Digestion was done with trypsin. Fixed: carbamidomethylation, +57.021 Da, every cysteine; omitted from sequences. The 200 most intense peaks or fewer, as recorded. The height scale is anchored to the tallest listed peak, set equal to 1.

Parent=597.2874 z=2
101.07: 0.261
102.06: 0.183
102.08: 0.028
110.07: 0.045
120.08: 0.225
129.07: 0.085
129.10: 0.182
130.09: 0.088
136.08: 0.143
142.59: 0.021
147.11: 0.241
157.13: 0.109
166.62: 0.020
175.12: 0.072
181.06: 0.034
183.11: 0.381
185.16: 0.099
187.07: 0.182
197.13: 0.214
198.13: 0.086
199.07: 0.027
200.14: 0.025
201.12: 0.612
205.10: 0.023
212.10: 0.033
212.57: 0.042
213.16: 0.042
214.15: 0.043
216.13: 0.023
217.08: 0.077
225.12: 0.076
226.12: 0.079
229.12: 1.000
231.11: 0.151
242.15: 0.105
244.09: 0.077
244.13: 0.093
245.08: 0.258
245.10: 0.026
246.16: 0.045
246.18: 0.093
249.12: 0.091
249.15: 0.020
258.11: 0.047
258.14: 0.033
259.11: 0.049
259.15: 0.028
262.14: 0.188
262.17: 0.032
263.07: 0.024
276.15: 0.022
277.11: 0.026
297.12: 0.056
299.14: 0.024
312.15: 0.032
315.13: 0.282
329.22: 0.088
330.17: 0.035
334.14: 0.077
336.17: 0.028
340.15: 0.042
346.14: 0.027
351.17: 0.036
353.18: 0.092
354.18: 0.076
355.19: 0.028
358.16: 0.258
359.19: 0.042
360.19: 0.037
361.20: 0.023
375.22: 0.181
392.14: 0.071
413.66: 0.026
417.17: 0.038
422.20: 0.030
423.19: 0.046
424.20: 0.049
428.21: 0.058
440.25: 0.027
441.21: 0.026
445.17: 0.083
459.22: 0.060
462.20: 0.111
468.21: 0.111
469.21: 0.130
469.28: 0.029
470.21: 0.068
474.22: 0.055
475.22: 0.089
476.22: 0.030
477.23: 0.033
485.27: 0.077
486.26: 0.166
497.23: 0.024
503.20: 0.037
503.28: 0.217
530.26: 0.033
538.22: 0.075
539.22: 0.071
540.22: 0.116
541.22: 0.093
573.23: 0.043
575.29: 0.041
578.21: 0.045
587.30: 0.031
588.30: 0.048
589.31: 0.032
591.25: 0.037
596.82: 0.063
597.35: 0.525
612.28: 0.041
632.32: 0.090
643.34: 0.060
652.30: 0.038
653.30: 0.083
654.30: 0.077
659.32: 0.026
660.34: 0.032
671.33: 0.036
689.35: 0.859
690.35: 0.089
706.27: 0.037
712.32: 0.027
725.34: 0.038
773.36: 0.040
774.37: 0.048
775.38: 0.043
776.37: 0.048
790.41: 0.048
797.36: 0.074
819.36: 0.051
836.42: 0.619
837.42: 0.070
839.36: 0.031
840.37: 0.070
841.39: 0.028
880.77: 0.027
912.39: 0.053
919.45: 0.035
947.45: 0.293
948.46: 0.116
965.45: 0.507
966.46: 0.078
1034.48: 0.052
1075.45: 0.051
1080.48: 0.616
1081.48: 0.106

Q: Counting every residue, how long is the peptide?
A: The peptide is 10 residues long.

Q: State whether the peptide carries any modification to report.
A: Yes. Modification list: formylation on S9.

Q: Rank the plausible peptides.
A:
  LDEFGEQLS[+27.9949]K: 90%

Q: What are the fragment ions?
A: y1 +K (147.11), y2 +S[+27.9949] (262.14), y3 +L (375.22), y4 +Q (503.28), y5 +E (632.32), y6 +G (689.35), y7 +F (836.42), y8 +E (965.45), y9 +D (1080.48), b2 +LD (229.12), b3 +E (358.16), y1-H2O (129.10), y1-NH3 (130.09), y2-H2O (244.13), y4-H2O (485.27), y4-NH3 (486.26), y6-H2O (671.33), y6-H2O^2 (336.17), y8-H2O (947.45), b3-H2O (340.15), a2 (201.12), a3 (330.17), internal-GE (187.07), internal-FG (205.10), internal-QL-CO (214.15), internal-DE-CO (217.08), internal-QL (242.15), internal-DE (245.08), internal-EQ (258.11), internal-GEQ-H2O (297.12), internal-GEQ (315.13), internal-EFG (334.14), internal-DEF (392.14), internal-GEQL (428.21), internal-FGEQ (462.20), imm(Q) (101.07), imm(E) (102.06), imm(F) (120.08), imm(Q)+i (102.08), y6+i (690.35), y7+i (837.42), y8-H2O+i (948.46), y8+i (966.46), y9+i (1081.48)

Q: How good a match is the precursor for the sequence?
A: The error is -0.8 ppm relative to the theoretical m/z of 597.2879.

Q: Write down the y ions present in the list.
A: y1, y2, y3, y4, y5, y6, y7, y8 and y9.

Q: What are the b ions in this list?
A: b2 and b3.

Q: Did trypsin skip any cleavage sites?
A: None were missed.